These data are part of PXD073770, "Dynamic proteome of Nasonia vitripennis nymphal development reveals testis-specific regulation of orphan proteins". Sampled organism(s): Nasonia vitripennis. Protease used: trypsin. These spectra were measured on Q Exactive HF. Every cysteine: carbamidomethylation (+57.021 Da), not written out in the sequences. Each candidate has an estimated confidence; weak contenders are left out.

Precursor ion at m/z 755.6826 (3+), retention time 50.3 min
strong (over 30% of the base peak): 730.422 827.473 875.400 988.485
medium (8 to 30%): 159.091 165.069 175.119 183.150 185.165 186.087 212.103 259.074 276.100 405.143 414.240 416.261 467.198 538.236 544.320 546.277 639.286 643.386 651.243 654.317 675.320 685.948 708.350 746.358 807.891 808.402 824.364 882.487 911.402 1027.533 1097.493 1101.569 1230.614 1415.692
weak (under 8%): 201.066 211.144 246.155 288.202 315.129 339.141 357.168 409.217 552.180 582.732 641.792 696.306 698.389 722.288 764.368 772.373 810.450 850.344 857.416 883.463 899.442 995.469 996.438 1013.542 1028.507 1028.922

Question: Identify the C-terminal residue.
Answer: R, arginine.

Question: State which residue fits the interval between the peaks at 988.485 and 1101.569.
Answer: It works out to 113.084, which fits leucine or isoleucine (L/I) (residue mass 113.084).

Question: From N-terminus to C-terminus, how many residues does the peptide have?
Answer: 19 amino acid residues.

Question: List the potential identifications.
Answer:
  M[Oxidation]QEM[Oxidation]VAQGQELIEAEHYAR (0.99)

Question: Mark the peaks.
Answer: y1 = 175.119; y2 = 246.155; y3 = 409.217; y4 = 546.277; y5 = 675.320; y6 = 746.358; y7 = 875.400; y8 = 988.485; y9 = 1101.569; y10 = 1230.614; y12 = 1415.692; y12(2+) = 708.350; y13(2+) = 772.373; y14(2+) = 807.891; y17(2+) = 995.469; b2 = 276.100; b3 = 405.143; b4 = 552.180; b5 = 651.243; b6 = 722.288; b7 = 850.344; b2-CH4SO = 212.103; b2-NH3 = 259.074; int. GQE = 315.129